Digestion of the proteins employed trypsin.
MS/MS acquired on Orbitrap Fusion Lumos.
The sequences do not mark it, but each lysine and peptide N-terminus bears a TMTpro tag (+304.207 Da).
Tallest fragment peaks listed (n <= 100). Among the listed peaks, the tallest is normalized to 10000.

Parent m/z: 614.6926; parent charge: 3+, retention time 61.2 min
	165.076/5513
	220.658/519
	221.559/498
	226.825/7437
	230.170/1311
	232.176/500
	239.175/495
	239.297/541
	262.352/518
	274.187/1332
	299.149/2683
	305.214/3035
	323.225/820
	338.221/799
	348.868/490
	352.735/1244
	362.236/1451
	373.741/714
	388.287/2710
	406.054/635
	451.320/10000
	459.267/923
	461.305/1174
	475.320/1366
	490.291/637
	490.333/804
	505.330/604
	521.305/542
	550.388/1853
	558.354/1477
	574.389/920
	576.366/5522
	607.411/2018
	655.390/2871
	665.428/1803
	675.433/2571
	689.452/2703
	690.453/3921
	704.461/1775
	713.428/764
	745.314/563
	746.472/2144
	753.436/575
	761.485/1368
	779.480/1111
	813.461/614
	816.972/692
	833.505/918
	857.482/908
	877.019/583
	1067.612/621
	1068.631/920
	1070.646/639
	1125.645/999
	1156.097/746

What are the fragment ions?
mz,ion
451.320,y1
576.366,b3
305.214,intact tag
675.433,b4
746.472,b5
607.411,y3
550.388,y2
704.461,y4
558.354,b3-H2O
761.485,y5
352.735,y4(2+)
833.505,b6
505.330,b2

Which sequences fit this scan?
1. SIAVASTM[Oxidation]GPGVK, 99%

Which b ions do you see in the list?
b2, b3, b4, b5 and b6.

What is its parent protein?
Large ribosomal subunit protein uL1 (rplA, Q6MJ04), residues 209 to 221.